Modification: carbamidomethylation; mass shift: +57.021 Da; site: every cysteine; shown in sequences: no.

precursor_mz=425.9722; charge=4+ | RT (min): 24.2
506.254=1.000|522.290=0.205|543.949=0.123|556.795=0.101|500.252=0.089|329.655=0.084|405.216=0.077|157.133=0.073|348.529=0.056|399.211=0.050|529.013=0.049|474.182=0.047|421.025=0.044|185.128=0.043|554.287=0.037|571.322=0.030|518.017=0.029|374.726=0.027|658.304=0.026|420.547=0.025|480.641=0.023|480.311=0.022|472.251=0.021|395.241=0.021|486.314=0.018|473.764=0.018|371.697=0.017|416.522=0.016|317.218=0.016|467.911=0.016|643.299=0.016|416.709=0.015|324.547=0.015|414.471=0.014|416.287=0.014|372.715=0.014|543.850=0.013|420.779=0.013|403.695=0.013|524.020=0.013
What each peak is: 317.22 y3 +KGL, 416.29 y4 +V, 473.76 y9^2, 522.29 y10^2 +P, 348.53 y10^3, 467.91 y13^3 +KDD, 506.25 y14^3 +D, 543.95 y15^3 +L, 185.13 b2 +AL, 658.30 b6, 329.66 b6^2, 643.30 b12^2, 157.13 a2, 474.18 int. DKDD
Potential peptides:
1. ALDKDDPAKEDSVKGL | fairly high
Mods: none
Elemental formula: C72H121N19O28
Calculated monoisotopic mass: 1699.8628 Da
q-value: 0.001
From protein: Uncharacterized protein (CHLRE_05g243800v5, A8I5A0)
Protein positions: 94-109
Protein's organism: Chlamydomonas reinhardtii
Neutral mass: 1699.860 Da
Stretches of unproven order: K4-D6, A8-S12, K14-L16

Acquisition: Sample origin: Chlamydomonas reinhardtii. Co-fractionation and crosslinking mass spectrometry to discover conserved protein complexes in Chlamydomonas reinhardtii. A native cell extract was separated by size exclusion chromatography. Each fraction was crosslinked with DSSO and digested with trypsin or chymotrypsin, and each digest was run twice. Conditions of this sample: run type: fraction series; strain: UTEX 90; material: whole-cell native extract; treatment: DSSO crosslinking (0.5 mM, 1 hour); extract: size exclusion chromatography fraction of native extract; fraction: SEC fraction 6. The sample was digested using chymotrypsin. Acquisition: CID on Orbitrap Fusion Lumos.